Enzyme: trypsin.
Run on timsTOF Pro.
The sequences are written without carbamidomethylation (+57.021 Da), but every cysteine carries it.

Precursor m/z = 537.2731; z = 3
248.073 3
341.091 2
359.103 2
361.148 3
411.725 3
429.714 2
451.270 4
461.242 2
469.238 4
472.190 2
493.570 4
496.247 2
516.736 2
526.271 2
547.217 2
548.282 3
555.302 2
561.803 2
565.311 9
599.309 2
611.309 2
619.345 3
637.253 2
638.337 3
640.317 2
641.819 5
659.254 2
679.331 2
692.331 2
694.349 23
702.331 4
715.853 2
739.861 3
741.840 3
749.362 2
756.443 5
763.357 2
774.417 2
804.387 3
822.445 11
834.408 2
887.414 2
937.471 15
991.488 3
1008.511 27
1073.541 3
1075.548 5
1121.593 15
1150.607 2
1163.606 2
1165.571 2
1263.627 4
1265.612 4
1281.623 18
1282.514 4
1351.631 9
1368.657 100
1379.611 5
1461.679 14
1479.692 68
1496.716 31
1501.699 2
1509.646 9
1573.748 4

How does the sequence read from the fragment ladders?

A precursor at m/z 537.2731 with charge 3+ means a neutral mass of 1608.797 Da.

y series from the C-terminal end, starting value H2O + H+ (19.018):
y ion 451.270: +432.252 = an unread stretch
y ion 565.311: +114.041 = N
y ion 694.349: +129.038 = E
y ion 822.445: +128.096 = K
y ion 937.471: +115.026 = D
y ion 1008.511: +71.040 = A
y ion 1121.593: +113.082 = L/I
y ion 1281.623: +160.030 = C(+57.02)
y ion 1368.657: +87.034 = S
y ion 1496.716: +128.059 = Q
How far from the last y ion to MH+? 113.09 = L/I

What the steps support is LQSCLADKEN<gap 432.252>; they leave the rest open. Leu and Ile weigh the same, so both are written L.

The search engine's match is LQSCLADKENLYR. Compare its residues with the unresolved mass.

432.252 = LYR (calculated 432.249)
Peptide mass: 1608.793 Da (calculated).

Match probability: 99%
Fragment ions: 1368.657 (y11) | 1479.692 (y12-17) | 1496.716 (y12) | 1008.511 (y8) | 694.349 (y5) | 1281.623 (y10) | 937.471 (y7) | 1121.593 (y9) | 822.445 (y6) | 565.311 (y4) | 1351.631 (y11-17) | 451.270 (y3) | 469.238 (y7^2) | 1263.627 (y10-18) | 411.725 (y6^2) | 739.861 (y12-18^2) | 991.488 (y8-17) | 548.282 (y4-17) | 472.190 (b4-17) | 496.247 (y8-17^2)